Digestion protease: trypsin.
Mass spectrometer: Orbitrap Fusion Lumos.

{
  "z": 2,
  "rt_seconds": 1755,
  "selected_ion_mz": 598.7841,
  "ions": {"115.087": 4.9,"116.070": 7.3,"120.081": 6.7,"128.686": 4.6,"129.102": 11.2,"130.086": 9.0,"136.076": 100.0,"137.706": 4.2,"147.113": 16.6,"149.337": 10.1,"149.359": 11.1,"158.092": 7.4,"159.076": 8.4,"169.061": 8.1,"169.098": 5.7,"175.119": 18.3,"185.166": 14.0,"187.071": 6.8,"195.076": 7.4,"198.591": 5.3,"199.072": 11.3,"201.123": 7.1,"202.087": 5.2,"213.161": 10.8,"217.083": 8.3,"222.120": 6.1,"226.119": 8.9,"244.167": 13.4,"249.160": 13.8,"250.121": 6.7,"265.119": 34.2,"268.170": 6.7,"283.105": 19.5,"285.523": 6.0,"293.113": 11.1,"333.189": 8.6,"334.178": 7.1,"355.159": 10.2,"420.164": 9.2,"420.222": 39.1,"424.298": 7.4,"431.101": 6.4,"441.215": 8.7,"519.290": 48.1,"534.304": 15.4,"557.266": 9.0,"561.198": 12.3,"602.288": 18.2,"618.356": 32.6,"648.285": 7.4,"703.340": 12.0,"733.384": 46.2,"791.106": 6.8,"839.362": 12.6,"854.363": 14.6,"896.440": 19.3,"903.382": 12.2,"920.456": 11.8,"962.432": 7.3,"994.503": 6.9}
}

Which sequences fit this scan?
EGNYDVVSGTR [almost certain, 99%]

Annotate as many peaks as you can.
ion	m/z
Imm-Y	136.08
y1-NH3	158.09
a2	159.08
b2-H2O	169.06
y1	175.12
b2	187.07
b3-H2O	283.11
y3	333.19
y4	420.22
y5	519.29
b5-H2O	561.20
y6	618.36
y7	733.38
y8	896.44
b9-H2O	903.38

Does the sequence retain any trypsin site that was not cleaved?
Missed cleavages: none.